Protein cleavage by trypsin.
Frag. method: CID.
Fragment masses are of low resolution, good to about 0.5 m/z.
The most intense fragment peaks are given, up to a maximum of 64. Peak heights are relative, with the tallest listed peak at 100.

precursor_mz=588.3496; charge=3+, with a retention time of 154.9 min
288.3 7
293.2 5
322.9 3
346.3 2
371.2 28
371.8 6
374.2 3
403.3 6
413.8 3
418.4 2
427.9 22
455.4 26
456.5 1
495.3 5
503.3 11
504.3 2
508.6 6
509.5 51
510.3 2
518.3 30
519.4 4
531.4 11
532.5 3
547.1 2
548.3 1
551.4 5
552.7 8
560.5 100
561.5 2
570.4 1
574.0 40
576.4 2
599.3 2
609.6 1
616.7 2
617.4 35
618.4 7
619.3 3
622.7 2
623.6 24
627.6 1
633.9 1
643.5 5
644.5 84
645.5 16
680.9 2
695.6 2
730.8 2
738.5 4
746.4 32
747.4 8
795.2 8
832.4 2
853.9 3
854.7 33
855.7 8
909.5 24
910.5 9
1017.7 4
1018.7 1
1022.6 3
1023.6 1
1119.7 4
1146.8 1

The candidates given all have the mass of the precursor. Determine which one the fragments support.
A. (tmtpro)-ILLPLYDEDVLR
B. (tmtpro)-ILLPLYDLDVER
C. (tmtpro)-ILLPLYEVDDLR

C
Match counts for b and y ions: 13 for A, 14 for B and 17 for C.

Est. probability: 0.99
Fragment assignments:
560.5 → y9++
644.5 → b3
509.5 → b6++
574.0 → b7++
617.4 → y5
854.7 → b5
746.4 → y6
518.3 → y4
455.4 → y7++
623.6 → b8++
909.5 → y7
427.9 → b5++
645.5 → b3 M+1
531.4 → b2
910.5 → y7 M+1
855.7 → b5 M+1
795.2 → b11++
747.4 → y6 M+1
288.3 → y2
618.4 → y5 M+1
403.3 → y3
551.4 → y9-H2O++
1119.7 → y9
738.5 → b10++
1017.7 → b6
519.4 → y4 M+1
532.5 → b2 M+1
1022.6 → y8
418.4 → b1
1018.7 → b6 M+1
1146.8 → b7
1023.6 → y8 M+1